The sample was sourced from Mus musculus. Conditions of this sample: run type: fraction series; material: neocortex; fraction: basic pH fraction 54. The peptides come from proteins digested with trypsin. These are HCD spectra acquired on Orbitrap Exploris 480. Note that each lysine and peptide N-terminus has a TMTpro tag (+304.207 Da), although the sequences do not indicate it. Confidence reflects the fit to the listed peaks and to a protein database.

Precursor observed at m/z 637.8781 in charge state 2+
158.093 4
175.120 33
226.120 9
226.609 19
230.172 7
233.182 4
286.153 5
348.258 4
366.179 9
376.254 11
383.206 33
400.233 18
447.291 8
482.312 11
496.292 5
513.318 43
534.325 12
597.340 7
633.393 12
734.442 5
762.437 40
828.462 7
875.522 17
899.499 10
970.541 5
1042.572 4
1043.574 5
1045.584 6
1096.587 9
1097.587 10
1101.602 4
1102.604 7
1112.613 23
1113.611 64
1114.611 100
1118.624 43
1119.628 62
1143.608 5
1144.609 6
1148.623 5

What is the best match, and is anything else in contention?
AASVELPQR - 99%

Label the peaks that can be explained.
175.120 → y1+ +R
400.233 → y3+ +PQ
513.318 → y4+ +L
828.462 → y7+ +SVE
899.499 → y8+ +A
376.254 → b1+ +A
447.291 → b2+ +A
534.325 → b3+ +S
633.393 → b4+ +V
762.437 → b5+ +E
875.522 → b6+ +L
158.093 → y1-NH3+
286.153 → y2-NH3+
383.206 → y3-NH3+
496.292 → y4-NH3+
348.258 → a1+
734.442 → a5+